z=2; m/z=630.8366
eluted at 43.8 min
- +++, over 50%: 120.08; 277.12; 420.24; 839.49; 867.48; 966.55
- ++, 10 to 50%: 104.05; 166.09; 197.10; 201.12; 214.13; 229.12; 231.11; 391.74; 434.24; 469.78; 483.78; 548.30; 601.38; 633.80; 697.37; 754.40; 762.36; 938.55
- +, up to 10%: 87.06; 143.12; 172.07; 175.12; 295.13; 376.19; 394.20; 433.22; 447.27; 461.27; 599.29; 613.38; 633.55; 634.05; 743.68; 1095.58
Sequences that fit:
1. GRPSGK(+114.04)GIVEF - 99%
Molecular formula: C55H89N17O17; Calculated monoisotopic mass: 1259.6622 Da; Protein: Non-POU domain-containing octamer-binding protein (Nono, Q99K48); Position in protein: 187-197; Neutral mass: 1259.659 Da; Cleavage: one end was not made by the enzyme
Marked peaks:
m/z 120.08: imm. F
m/z 166.09: y1
m/z 197.10: b2-NH3
m/z 201.12: internal-VE-CO
m/z 214.13: b2
m/z 229.12: internal-VE
m/z 277.12: y2-H2O
m/z 295.13: y2
m/z 394.20: y3
m/z 434.24: b8^2+
m/z 483.78: b9^2+
m/z 548.30: b10^2+
m/z 697.37: b6
m/z 754.40: b7
m/z 839.49: a8
m/z 867.48: b8
m/z 938.55: a9
m/z 966.55: b9

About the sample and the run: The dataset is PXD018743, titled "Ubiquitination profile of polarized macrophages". Species sampled: Mus musculus. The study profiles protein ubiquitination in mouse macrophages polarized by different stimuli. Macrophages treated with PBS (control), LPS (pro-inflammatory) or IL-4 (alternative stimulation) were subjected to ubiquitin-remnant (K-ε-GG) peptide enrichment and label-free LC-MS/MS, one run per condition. Sample conditions: material: macrophages; treatment: vehicle (PBS); extract: K-ε-GG ubiquitin remnant peptide enrichment. Protease for the digest: trypsin. For these measurements the instrument was Q Exactive and fragmentation was done by HCD.